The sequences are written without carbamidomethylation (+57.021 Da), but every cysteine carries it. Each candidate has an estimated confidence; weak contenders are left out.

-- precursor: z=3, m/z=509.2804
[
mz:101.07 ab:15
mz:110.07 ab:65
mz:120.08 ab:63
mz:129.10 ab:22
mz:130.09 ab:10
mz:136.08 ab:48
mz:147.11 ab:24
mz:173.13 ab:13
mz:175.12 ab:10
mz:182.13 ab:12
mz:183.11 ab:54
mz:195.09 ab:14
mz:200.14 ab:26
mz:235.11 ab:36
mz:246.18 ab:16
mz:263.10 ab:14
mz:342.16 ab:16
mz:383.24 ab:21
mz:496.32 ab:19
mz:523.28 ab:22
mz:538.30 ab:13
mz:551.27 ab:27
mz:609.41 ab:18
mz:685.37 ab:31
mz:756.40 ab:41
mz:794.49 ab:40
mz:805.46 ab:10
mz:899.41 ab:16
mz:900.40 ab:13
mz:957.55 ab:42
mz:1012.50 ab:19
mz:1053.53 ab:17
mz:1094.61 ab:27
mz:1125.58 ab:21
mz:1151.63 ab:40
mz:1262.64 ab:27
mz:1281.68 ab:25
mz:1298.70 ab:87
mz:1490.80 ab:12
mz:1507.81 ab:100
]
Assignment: QVFGHYGQLLHVK
ID confidence: very high
Other candidates: none in contention
Mods: none; Molecular formula: C72H108N20O17; Precursor mass error: -0.5 ppm; Measured neutral mass: 1524.819 Da; Order not shown by the fragments: Q1-V2, G7-Q8
Assigned peaks:
1298.70: y(11)
110.07: imm. H
120.08: imm. F
136.08: imm. Y
957.55: y(8)
794.49: y(7)
1151.63: y(10)
551.27: b(5)-H2O
1262.64: b(11)-H2O
1094.61: y(9)
200.14: a(2)
1281.68: y(11)-NH3
147.11: y(1)
129.10: y(1)-H2O
383.24: y(3)
1125.58: b(10)-H2O
496.32: y(4)
1012.50: b(9)-H2O
609.41: y(5)
899.41: b(8)-H2O
342.16: FGH internal
246.18: y(2)
101.07: a(1)
195.09: GH internal
900.40: b(8)-NH3
130.09: y(1)-NH3

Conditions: Derived from Nicotiana benthamiana. Recorded for this sample: material: leaf nuclear fractions and isolated Cajal bodies; extract: fluorescence-activated sorted nuclei and particles, crosslink reversed; method: label-free, Orbitrap Exploris 480, top20 HCD; pooled peak list. Peptides were produced with trypsin as the protease. Processing: isotope clusters collapsed and converted to charge 1; other peaks left as measured.